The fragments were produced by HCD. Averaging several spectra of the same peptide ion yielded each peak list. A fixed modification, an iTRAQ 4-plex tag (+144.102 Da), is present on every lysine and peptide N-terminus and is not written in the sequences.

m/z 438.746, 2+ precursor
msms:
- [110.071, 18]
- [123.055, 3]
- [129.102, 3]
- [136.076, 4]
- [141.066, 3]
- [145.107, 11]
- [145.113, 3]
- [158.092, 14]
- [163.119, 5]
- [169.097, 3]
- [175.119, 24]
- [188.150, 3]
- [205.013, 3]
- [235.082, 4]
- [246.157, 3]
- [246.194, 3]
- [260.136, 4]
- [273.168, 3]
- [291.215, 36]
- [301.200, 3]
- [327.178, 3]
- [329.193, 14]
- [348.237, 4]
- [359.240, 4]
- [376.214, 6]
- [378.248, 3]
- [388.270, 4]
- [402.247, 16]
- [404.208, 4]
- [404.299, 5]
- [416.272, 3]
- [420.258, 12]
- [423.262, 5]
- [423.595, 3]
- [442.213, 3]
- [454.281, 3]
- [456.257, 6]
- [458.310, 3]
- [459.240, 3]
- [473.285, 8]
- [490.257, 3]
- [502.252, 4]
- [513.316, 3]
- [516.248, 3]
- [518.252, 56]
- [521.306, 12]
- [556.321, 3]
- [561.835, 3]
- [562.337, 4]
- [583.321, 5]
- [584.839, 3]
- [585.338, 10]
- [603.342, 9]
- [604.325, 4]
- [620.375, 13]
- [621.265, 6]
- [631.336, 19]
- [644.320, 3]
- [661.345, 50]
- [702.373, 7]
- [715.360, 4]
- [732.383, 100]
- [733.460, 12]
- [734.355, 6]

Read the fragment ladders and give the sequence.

The precursor, m/z 438.746 with charge state 2+, has neutral mass 875.477 Da.

y ladder as read from the C-terminus, with water plus a proton (19.018) as the base:
y1 175.119: +156.101 = R
y2 246.157: +71.038 = A
y3 359.240: +113.083 = L/I
y4 473.285: +114.045 = N
y5 604.325: +131.040 = M
y6 661.345: +57.020 = G
MH+ - last y ion: 215.14 = A with the terminal +144.10

The b series is read from the N-terminus and starts from a proton (1.007):
b 273.168: +272.161 = a gap that could be Q, or A + G, after taking off the terminal +144.10
b 404.208: +131.040 = M
b 518.252: +114.044 = N
b 631.336: +113.084 = L/I
b 702.373: +71.037 = A
From: last b ion; to: whole peptide (MH+ - H2O); difference: 156.10 = R

The matched peptide reads AGMNIAR and has a calculated mass of 875.477 Da. The masses do not tell L from I, so that choice is not read from the ladders.

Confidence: near certain, 99%
Marked peaks:
ion	m/z
y1	175.12
y2	246.16
y3	359.24
y4	473.29
y5	604.33
y6	661.35
b2	273.17
b3	404.21
b4	518.25
b5	631.34
b6	702.37
y1-17	158.09
y4-17	456.26
y6-17	644.32
a1	188.15
a3	376.21
a4	490.26
a5	603.34
whole tag	145.11